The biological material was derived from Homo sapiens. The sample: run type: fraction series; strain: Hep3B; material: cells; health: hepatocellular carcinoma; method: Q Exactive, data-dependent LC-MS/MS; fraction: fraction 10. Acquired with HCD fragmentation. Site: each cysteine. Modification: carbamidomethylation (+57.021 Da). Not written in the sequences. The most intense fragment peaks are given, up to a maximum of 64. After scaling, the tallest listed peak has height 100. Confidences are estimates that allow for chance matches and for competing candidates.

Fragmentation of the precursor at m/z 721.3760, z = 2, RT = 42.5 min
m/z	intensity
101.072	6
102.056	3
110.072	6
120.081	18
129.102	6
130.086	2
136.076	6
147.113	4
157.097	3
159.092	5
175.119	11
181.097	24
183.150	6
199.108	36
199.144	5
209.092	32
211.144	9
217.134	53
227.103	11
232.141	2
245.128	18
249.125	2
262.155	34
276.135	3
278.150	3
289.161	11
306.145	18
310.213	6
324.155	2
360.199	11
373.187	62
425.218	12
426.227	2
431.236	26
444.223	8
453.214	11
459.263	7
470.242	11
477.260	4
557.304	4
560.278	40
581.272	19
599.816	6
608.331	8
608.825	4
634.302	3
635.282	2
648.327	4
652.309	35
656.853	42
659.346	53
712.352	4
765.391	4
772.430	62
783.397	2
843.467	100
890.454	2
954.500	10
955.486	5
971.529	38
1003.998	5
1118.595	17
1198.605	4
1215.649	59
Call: EPPFQALVEAAGGR
Estimated confidence: confident
PTMs: none | Chemical formula: C64H100N18O20 | Calculated monoisotopic mass: 1440.7361 Da | Explained intensity: 83% | Backbone bonds with an ion: 13 of 13 | Species: Homo sapiens
Explained peaks: Imm-Q 101.072 | a1 102.056 | Imm-F 120.081 | y1 175.119 | a2 199.108 | b2-H2O 209.092 | internal PF-CO 217.134 | b2 227.103 | y2 232.141 | internal PF 245.128 | internal FQ 276.135 | y3 289.161 | b3-H2O 306.145 | b3 324.155 | y4 360.199 | internal PFQ 373.187 | y5 431.236 | internal PFQA 444.223 | b4-H2O 453.214 | internal PPFQ 470.242 | y10-H2O++ 477.260 | internal PFQAL 557.304 | y6 560.278 | b5-H2O 581.272 | y12-NH3++ 599.816 | y12++ 608.331 | b6-H2O 652.309 | y13++ 656.853 | y7 659.346 | b7-H2O 765.391 | y8 772.430 | b7 783.397 | y9 843.467 | y10-NH3 954.500 | y10 971.529 | y11 1118.595 | y12 1215.649